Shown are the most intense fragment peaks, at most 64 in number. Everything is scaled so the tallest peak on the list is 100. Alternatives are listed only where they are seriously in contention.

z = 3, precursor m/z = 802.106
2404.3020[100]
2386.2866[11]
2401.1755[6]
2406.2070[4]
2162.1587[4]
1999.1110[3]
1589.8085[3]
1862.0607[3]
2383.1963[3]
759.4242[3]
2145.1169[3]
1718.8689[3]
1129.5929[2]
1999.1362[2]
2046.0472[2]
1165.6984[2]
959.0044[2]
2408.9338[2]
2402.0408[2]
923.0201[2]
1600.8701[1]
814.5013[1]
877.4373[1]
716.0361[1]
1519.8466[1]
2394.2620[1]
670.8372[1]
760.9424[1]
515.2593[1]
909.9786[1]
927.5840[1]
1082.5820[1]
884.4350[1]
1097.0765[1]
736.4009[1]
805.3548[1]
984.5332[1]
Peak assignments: [(814.50, "y7"), (927.58, "y8 +L"), (1165.70, "y10 +TH"), (760.94, "y13++ +QNL"), (1862.06, "y16 +QNV"), (1999.11, "y17 +H"), (2162.16, "y18 +Y"), (884.44, "b7"), (670.84, "b11++"), (1718.87, "b14 +HLQ"), (959.00, "b16++ +VV"), (2046.05, "b17 +E"), (2145.12, "b18 +V"), (1129.59, "b19++ +L"), (923.02, "y16-NH3++"), (2404.30, "precursor")]
Interpretation: EIYHQNVQNLTHLQVVEVLK
Estimated probability: 99%
Alternatives: none
Mods: none | Elemental formula: C108H174N30O32 | Calculated monoisotopic mass: 2403.2910 Da | Bonds covered: 13 of 19 | Precursor neutral mass: 2403.296 Da | Stretches of unproven order: E1-I2, Q5-V7, Q8-L10

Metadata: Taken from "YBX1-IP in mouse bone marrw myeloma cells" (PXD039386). This sample is of Mus musculus origin. Sample details: material: bone marrow myeloma cells; treatment: immunoprecipitation with anti-YBX1 antibody; extract: YBX1 immunoprecipitate, in-gel trypsin digest. Enzymatic digestion was performed using trypsin. Instrument used: Q Exactive HF. Fragmentation used: CID.